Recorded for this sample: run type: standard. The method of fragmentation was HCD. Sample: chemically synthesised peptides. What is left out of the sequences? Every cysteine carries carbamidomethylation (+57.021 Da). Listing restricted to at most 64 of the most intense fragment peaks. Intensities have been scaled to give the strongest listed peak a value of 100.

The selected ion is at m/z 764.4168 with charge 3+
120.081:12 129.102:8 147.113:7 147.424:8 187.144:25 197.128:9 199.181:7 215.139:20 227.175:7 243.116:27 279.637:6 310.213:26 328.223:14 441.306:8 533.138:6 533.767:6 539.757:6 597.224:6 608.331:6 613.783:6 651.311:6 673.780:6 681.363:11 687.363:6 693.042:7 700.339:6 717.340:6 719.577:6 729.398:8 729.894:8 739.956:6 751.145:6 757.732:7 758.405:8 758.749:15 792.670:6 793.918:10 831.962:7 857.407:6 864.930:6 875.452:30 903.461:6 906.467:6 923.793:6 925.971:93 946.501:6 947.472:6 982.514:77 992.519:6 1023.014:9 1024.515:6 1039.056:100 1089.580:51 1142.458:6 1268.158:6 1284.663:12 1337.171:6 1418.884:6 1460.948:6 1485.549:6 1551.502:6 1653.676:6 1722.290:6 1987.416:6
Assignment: ITLLTYEEIERLLEEEAVK
Estimated confidence: 0.99
PTMs: none; Chemical formula: C103H171N23O35; Theoretical neutral mass: 2290.2308 Da; Matched intensity: 65%; Precursor neutral mass: 2290.229 Da; Order not fixed by the main ion series: E8-I9, E10-R11, L12-V18
Peak identities: 129.102 y1-H2O+ | 147.113 y1+ | 187.144 a2+ | 197.128 b2-H2O+ | 199.181 int. LL-CO | 215.139 b2+ | 227.175 int. LL | 310.213 b3-H2O+ | 328.223 b3+ | 441.306 b4+ | 608.331 y10++ | 681.363 b11++ | 693.042 y17+++ | 729.398 y12++ | 729.894 y12++ iso1 | 758.749 precursor-NH3+++ | 793.918 y13++ | 875.452 y14++ | 925.971 y15++ | 982.514 y16++ | 1039.056 y17++ | 1089.580 y18++